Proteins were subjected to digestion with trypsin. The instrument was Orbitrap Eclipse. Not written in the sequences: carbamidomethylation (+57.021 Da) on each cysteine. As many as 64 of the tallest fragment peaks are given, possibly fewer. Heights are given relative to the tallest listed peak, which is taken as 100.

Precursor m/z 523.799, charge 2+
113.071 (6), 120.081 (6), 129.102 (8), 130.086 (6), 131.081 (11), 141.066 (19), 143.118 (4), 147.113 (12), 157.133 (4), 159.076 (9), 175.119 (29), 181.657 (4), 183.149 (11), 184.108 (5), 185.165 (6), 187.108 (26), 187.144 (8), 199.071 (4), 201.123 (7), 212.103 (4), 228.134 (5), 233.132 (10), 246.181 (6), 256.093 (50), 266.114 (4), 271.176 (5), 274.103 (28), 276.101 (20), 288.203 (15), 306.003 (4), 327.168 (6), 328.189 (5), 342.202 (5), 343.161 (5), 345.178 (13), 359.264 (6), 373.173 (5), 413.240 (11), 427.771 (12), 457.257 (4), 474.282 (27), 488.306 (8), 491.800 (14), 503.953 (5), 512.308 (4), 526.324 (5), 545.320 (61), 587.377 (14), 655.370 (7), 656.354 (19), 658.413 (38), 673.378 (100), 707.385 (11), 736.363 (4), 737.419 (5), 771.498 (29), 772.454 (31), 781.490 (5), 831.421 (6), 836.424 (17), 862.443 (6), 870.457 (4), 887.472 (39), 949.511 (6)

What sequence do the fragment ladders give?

The precursor at m/z 523.799 with charge 2+ has a neutral mass of 1045.583 Da.

y ions read from the C-terminal end; the starting point is water plus a proton (19.018):
y1 147.113: +128.095 = K
y2 246.181: +99.068 = V
y3 359.264: +113.083 = L/I
y4 488.306: +129.042 = E
y5 587.377: +99.071 = V
y6 658.413: +71.036 = A
y7 771.498: +113.085 = L/I
Step from the last y ion to MH+: 275.09 = a mass that would fit M(+15.99) + Q

Sequence with mass gaps: {275.09}LAVELVK. Mass does not tell L from I, so L stands for either.

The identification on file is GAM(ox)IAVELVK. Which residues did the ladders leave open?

- GAM(ox): calculated 275.094, observed 275.09
Peptide mass: 1045.584 Da (calculated).

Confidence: secure, 99%
Identified fragments: {"129.102": "y1-H2O", "130.086": "y1-NH3", "147.113": "y1", "212.103": "b3-CH4SO", "246.181": "y2", "276.101": "b3", "359.264": "y3", "488.306": "y4", "491.800": "precursor-CH4SO 2+", "587.377": "y5", "658.413": "y6", "737.419": "b8-CH4SO", "771.498": "y7"}
Probable second peptide in the scan: GTDVQAWIR [z=2] - b2 159.076, y1 175.119, b3 274.103, y2 288.203, b4 373.173, y3 474.282, y4 545.320, y5 673.378, y7 887.472